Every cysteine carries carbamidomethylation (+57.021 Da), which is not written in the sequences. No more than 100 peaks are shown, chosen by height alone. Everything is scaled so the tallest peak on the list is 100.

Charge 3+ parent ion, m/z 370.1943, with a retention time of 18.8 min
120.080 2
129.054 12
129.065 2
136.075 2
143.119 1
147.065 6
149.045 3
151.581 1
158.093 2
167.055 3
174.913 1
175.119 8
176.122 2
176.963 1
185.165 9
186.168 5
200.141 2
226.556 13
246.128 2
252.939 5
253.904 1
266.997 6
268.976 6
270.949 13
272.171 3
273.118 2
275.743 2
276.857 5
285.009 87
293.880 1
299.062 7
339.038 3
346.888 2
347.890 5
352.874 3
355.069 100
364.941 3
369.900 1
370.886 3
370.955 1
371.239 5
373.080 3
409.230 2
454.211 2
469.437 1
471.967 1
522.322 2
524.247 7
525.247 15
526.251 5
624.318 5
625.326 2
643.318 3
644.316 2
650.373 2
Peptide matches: {"NACLQIHPR": "90%"}
Explained intensity: 5%; Bond coverage: 4 of 8; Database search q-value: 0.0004; Neutral mass: 1107.561 Da
Marked peaks: a2 (158.093) | y1 (175.119) | y1 isotope (176.122) | y2 (272.171) | y3 (409.230) | y5 (650.373)

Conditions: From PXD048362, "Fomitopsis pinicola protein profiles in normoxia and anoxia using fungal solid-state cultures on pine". Taxonomy: Fomitopsis pinicola. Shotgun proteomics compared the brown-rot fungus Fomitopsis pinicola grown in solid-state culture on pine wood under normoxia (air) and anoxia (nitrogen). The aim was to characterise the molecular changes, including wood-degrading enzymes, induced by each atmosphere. Protease: trypsin. Data were collected on Orbitrap Exploris 480.